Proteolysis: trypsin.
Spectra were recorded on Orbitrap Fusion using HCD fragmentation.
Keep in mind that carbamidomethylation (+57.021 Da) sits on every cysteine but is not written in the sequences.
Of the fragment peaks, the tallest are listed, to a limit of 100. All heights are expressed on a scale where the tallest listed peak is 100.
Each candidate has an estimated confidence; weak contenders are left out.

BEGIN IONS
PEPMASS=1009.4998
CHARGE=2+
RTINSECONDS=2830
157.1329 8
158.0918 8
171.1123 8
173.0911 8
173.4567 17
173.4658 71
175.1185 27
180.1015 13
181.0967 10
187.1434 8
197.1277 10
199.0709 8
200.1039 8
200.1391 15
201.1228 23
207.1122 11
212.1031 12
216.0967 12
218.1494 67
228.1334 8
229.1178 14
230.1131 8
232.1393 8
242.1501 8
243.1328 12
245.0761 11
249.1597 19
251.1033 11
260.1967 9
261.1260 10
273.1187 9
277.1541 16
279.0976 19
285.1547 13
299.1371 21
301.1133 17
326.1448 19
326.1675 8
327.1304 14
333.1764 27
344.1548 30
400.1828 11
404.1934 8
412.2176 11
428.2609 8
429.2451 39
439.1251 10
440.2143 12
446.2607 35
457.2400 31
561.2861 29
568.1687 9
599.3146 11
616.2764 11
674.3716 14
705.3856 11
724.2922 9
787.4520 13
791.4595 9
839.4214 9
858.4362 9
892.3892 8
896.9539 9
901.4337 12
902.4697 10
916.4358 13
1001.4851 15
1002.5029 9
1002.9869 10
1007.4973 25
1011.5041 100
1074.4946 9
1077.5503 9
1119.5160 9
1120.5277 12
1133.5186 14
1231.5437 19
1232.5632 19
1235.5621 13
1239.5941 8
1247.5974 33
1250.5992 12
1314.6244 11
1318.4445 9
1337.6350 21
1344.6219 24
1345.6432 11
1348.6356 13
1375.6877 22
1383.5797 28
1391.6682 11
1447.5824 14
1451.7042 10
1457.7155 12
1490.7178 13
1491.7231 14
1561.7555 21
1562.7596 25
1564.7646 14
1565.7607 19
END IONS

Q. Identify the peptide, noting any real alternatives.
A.
1) AGTNIADKSEEDLIDLDAK, 0.99

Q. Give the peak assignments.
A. 218.1494 y2 | 429.2451 a5 | 446.2607 y4 | 1247.5974 y11 | 457.2400 b5 | 344.1548 b4 | 561.2861 y5 | 333.1764 y3 | 1562.7596 y14 iso1 | 1344.6219 b13 | 201.1228 y2-NH3 | 1375.6877 y12 | 1561.7555 y14 | 1231.5437 b12 | 326.1448 b4-H2O | 200.1391 y2-H2O | 674.3716 y6 | 1491.7231 y13 iso1 | 327.1304 b4-NH3 | 1490.7178 y13 | 787.4520 y7 | 212.1031 b3-H2O | 1457.7155 b14 | 440.2143 b5-NH3 | 616.2764 b12++ | 273.1187 internal GTN | 858.4362 b9 | 230.1131 b3

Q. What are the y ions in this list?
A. y2, y3, y4, y5, y6, y7, y11, y12, y13 and y14.

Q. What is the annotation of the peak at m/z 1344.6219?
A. What appears at m/z 1344.6219 is b13, namely the first 13 residues (AGTNIADKSEEDL), charge 1+.

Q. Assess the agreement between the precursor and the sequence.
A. The deviation from the calculated m/z of 1009.4998 is 0.0 ppm.

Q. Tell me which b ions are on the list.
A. b3, b4, b5, b9, b12, b13 and b14.